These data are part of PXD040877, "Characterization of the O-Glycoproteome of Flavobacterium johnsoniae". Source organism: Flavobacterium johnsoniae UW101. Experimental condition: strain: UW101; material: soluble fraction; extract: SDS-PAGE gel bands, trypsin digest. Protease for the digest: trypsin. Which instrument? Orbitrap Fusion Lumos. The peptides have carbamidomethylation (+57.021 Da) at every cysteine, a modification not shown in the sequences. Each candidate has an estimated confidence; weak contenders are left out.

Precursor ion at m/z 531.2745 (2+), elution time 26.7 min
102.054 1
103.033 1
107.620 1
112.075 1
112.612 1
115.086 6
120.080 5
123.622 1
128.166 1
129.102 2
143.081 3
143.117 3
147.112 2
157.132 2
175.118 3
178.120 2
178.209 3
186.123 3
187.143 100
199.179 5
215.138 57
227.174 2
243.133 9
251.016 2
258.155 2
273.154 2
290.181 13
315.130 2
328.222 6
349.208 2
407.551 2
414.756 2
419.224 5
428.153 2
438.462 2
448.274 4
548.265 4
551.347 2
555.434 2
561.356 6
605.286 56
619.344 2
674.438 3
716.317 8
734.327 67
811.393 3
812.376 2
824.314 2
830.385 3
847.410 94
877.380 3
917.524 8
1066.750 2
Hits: {"TLLEGEESR[+28.0313]": "85%", "other": "15%"}
Mass error: -5.3 ppm
Bond coverage: 6 of 8
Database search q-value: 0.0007
From protein: Keratin, type II cytoskeletal 1 (KRT1, P04264)
Location: 484-492
Species: Homo sapiens
Order not fixed by the main ion series: T1-L2, S8-R9
Assignments:
102.054 → E immonium
186.123 → y1-NH3
187.143 → a2
199.179 → int LL-CO
215.138 → b2
227.174 → int LL
243.133 → int LE
273.154 → y2-NH3
290.181 → y2
328.222 → b3
419.224 → y3
548.265 → y4
605.286 → y5
716.317 → y6-H2O
734.327 → y6
830.385 → y7-NH3
847.410 → y7